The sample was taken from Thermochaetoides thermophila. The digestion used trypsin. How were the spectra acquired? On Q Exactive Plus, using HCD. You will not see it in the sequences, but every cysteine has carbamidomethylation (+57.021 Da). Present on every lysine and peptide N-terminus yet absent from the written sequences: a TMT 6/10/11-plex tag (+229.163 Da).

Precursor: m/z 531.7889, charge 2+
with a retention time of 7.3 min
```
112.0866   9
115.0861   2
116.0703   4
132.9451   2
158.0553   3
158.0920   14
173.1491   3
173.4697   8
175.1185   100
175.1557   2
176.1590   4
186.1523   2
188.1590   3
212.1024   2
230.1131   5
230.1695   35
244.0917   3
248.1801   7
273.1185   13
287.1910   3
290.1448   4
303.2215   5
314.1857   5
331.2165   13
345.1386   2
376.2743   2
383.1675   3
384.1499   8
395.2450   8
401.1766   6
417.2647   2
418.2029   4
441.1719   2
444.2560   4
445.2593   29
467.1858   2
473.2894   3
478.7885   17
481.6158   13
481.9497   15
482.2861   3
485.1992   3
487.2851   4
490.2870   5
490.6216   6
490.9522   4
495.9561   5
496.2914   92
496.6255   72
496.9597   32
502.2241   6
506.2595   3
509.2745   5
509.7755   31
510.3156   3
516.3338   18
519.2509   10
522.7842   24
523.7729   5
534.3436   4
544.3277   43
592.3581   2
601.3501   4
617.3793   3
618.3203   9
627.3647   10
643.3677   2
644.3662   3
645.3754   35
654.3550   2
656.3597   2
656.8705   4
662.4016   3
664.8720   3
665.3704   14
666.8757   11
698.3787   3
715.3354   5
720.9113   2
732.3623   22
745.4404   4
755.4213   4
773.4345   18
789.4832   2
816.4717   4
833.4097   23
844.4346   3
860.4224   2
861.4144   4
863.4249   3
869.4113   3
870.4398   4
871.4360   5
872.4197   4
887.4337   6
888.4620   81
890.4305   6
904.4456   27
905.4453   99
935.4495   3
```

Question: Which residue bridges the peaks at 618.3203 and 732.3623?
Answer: Gap: 114.0420 | Match: asparagine (N) | Residue mass: 114.0429

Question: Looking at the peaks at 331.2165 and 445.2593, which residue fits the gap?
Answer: Subtraction gives 114.0428, which matches the residue mass of asparagine (N) (114.0429).

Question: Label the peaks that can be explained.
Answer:
112.0866 → imm. R-NH3
158.0920 → y1-NH3
175.1185 → y1
212.1024 → int TQ-H2O
230.1131 → int TQ
230.1695 → intact tag
244.0917 → int QD
273.1185 → y2-NH3
290.1448 → y2
303.2215 → a1
331.2165 → b1
345.1386 → int TQD
401.1766 → y3-NH3
417.2647 → a2
418.2029 → y3
445.2593 → b2
502.2241 → y4-NH3
516.3338 → a3
519.2509 → y4
522.7842 → precursor-H2O++
544.3277 → b3
617.3793 → a4
618.3203 → y5
627.3647 → b4-H2O
645.3754 → b4
715.3354 → y6-NH3
732.3623 → y6
745.4404 → a5
755.4213 → b5-H2O
773.4345 → b5
871.4360 → b6-NH3
888.4620 → b6

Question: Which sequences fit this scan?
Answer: TNVTQDR
Confidence in the match: 99%
Alternatives: -